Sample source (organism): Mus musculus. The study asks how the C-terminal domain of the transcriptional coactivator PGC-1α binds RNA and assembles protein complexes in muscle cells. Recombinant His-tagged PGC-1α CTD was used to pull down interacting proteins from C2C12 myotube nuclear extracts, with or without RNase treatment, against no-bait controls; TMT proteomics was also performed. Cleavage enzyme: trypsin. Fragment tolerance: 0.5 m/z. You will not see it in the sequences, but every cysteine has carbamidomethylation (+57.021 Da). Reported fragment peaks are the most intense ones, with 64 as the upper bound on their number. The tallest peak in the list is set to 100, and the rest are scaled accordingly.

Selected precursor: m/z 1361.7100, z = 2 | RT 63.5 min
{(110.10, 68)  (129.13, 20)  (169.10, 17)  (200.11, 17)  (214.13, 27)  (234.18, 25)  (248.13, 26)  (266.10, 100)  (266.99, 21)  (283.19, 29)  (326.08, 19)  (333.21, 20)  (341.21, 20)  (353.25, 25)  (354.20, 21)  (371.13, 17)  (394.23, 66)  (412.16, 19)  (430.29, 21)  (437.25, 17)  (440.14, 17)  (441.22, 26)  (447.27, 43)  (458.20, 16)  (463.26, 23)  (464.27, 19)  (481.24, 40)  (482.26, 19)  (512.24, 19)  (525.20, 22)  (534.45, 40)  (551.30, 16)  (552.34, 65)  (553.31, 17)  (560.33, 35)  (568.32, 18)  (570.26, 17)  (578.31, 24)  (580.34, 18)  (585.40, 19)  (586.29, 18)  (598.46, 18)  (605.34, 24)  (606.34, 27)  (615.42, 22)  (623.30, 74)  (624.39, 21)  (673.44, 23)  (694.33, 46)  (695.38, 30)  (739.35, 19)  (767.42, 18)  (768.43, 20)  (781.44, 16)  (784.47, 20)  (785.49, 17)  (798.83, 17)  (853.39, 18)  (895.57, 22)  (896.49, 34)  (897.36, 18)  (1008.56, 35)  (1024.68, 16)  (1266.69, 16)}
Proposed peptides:
- AGHQSAAASNLSGLSLQEAQQILNVSK, 99%
Modified residues: none
Calculated monoisotopic mass: 2721.4046 Da
Cleavages seen: 14 of 26
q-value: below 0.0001
Observed mass: 2721.405 Da
Stretches of unproven order: A1-G2, N10-L11, S12-Q21, S26-K27
Peak annotations: 110.10 is imm H, 129.13 is b2, 234.18 is y2, 248.13 is b3-H2O, 266.10 is b3, 333.21 is y3, 394.23 is b4, 430.29 is y4-NH3, 447.27 is y4, 463.26 is b5-H2O, 481.24 is b5, 552.34 is b6, 553.31 is b6 iso1, 560.33 is y5, 605.34 is b7-H2O, 606.34 is b7-NH3, 623.30 is b7, 624.39 is b7 iso1, 673.44 is y6, 694.33 is b8, 781.44 is b9, 784.47 is y7-NH3, 1008.56 is b11